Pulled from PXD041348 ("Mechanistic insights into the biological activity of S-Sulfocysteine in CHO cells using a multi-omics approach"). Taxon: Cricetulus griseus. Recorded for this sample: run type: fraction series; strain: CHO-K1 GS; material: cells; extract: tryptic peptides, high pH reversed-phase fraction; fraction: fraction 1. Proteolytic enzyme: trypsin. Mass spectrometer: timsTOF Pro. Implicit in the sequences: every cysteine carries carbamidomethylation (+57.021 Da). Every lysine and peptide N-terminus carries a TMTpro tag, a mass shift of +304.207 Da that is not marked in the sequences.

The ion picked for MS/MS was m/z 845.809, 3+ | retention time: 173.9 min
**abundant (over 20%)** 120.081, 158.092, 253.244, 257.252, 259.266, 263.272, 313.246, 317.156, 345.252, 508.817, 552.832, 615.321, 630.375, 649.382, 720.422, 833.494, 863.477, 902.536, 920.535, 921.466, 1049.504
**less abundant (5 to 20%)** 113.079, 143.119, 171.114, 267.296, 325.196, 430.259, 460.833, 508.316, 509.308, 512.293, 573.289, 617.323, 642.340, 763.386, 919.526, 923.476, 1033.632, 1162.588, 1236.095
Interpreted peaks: 615.321 is y6 | 1049.504 is y10 | 1162.588 is y11 +L | 649.382 is b4 | 720.422 is b5 +A | 833.494 is b6 +L | 920.535 is b7 +S | 1033.632 is b8 +I | 158.092 is y1-NH3 | 573.289 is y11-NH3(2+) | 902.536 is b7-H2O | 143.119 is VA-CO internal | 171.114 is VA internal | 120.081 is immonium F
Call: STGVALSIAVGLLEGTFPNTGAR [90%]
PTMs: only the fixed ones
Molecular formula: C106[13C]7H188N28[15N]2O35
Calculated mass: 2534.4029 Da
Share of listed intensity explained: 48%
Observed mass: 2534.405 Da
Residues whose order the peaks leave open: S1-V4, A9-L12, E14-F17, P18-R23